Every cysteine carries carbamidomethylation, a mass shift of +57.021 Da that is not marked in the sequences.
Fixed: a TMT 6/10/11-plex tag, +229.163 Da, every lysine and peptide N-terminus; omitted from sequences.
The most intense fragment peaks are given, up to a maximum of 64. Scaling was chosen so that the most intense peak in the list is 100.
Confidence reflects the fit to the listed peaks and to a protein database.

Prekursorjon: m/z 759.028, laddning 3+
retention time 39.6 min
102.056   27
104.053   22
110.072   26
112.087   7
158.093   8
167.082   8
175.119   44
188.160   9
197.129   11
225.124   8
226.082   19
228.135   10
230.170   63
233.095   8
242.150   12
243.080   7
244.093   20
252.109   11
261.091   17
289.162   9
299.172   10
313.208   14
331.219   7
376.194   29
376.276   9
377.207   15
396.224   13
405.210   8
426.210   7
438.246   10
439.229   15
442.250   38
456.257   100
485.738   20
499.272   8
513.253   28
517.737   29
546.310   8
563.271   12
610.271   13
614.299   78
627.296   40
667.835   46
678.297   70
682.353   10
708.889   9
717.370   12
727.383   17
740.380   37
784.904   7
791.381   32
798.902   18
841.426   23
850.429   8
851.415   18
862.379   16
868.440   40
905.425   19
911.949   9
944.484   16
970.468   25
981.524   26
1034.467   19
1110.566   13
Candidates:
* M[+15.9949]EGDLNEMEIQLNHSNR - confident, 99%
Modifications: oxidation on M1; Molecular formula: C89[13C]4H152N27[15N]O34S2; Calculated monoisotopic mass: 2274.0572 Da; Intensity explained: 61%; Measured neutral mass: 2274.062 Da
Interpreted peaks:
102.056   27 (Imm-E)
104.053   22 (Imm-M)
110.072   26 (Imm-H)
112.087   7 (Imm-R-17)
158.093   8 (y1-17)
167.082   8 (unassigned)
175.119   44 (y1)
188.160   9 (unassigned)
197.129   11 (unassigned)
225.124   8 (unassigned)
226.082   19 (unassigned)
228.135   10 (unassigned)
230.170   63 (cleaved tag)
233.095   8 (unassigned)
242.150   12 (unassigned)
243.080   7 (unassigned)
244.093   20 (unassigned)
252.109   11 (unassigned)
261.091   17 (unassigned)
289.162   9 (y2)
299.172   10 (unassigned)
313.208   14 (unassigned)
331.219   7 (unassigned)
376.194   29 (y3)
376.276   9 (unassigned)
377.207   15 (b1)
396.224   13 (unassigned)
405.210   8 (unassigned)
426.210   7 (y7-17^2)
438.246   10 (unassigned)
439.229   15 (unassigned)
442.250   38 (b2-64)
456.257   100 (unassigned)
485.738   20 (unassigned)
499.272   8 (b3-64)
513.253   28 (y4)
517.737   29 (unassigned)
546.310   8 (unassigned)
563.271   12 (b3)
610.271   13 (y5-17)
614.299   78 (b4-64)
627.296   40 (y5)
667.835   46 (unassigned)
678.297   70 (b4)
682.353   10 (unassigned)
708.889   9 (unassigned)
717.370   12 (unassigned)
727.383   17 (b5-64)
740.380   37 (y6)
784.904   7 (unassigned)
791.381   32 (b5)
798.902   18 (unassigned)
841.426   23 (b6-64)
850.429   8 (y7-18)
851.415   18 (y7-17)
862.379   16 (unassigned)
868.440   40 (y7)
905.425   19 (b6)
911.949   9 (unassigned)
944.484   16 (unassigned)
970.468   25 (b7-64)
981.524   26 (y8)
1034.467   19 (b7)
1110.566   13 (y9)

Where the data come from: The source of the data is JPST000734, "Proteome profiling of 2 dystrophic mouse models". The analysed material came from Mus musculus. The sample: strain: C57BL/6 background; material: tibialis anterior muscle; health: mixed: healthy and Duchenne muscular dystrophy models; multiplexed genotypes: wild type, mdx, mdx52 (3 mice each); fraction: IEF fraction 29. Digestion enzyme: trypsin. Acquisition: HCD on Q Exactive.